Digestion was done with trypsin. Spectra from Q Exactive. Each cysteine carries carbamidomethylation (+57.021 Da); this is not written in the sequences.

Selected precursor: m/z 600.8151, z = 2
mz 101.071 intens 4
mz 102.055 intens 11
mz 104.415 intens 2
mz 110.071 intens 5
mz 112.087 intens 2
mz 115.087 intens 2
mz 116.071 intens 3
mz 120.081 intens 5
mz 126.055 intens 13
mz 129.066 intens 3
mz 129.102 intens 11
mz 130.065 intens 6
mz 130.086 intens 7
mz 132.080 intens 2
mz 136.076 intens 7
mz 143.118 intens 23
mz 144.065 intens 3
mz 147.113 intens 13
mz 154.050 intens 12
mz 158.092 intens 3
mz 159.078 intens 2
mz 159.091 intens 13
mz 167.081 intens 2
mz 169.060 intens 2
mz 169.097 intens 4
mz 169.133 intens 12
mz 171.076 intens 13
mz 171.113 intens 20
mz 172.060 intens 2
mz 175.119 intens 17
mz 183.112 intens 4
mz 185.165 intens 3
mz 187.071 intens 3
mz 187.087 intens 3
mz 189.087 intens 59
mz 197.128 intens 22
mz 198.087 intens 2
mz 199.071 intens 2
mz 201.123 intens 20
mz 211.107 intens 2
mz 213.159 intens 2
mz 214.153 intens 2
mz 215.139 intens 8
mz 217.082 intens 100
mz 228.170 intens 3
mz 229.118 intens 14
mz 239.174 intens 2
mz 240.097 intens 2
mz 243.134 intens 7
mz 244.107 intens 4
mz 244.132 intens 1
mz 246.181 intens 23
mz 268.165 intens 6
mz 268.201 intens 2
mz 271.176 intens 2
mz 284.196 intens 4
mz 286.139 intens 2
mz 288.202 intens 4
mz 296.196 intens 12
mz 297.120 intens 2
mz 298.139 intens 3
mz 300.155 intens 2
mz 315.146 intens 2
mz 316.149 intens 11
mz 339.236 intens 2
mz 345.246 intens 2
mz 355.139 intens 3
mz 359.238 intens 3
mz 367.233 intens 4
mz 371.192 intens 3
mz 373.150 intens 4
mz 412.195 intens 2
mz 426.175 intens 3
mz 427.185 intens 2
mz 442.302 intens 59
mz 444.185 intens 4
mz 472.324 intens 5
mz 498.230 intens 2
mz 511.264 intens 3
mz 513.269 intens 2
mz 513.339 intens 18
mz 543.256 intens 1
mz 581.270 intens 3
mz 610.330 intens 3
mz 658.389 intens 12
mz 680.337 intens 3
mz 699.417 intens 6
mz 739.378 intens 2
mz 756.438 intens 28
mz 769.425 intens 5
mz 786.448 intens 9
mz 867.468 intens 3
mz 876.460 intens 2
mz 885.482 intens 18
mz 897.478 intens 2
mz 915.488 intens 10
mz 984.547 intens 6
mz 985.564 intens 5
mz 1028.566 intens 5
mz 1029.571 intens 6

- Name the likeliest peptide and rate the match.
  SEVEGWAPVVK (confident, 99%)

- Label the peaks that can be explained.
  b2 at 217.082, a2 at 189.087, y4 at 442.302, y7 at 756.438, y2 at 246.181, internal PV at 197.128, internal EV-CO at 201.123, y8 at 885.482, y5 at 513.339, internal EV at 229.118, imm. W at 159.091, y1 at 147.113, internal PVV at 296.196, internal PV-CO at 169.133, b3 at 316.149, imm. E at 102.055, y1-H2O at 129.102, y1-NH3 at 130.086, y9 at 984.547, y6 at 699.417, internal APV at 268.165, internal APVV at 367.233, internal GW at 244.107, internal AP at 169.097, internal EGWA at 444.185, internal EGW at 373.150, y8-H2O at 867.468, internal EG at 187.071, internal EGW-H2O at 355.139, y2-H2O at 228.170, b3-H2O at 298.139, internal GWA at 315.146, y3 at 345.246, internal VEG at 286.139, internal EG-CO at 159.078, internal EV-H2O at 211.107, b2-H2O at 199.071, internal GWAP at 412.195, b4-H2O at 427.185, internal EG-H2O at 169.060
Likely also present: AVLEQGELAIR, charge 2, m/z 599.84; its peaks: b2 at 171.113, y1 at 175.119, b3 at 284.196, y2 at 288.202, y3 at 359.238, y4 at 472.324, y6 at 658.389, y7 at 786.448, y8 at 915.488, y9 at 1028.566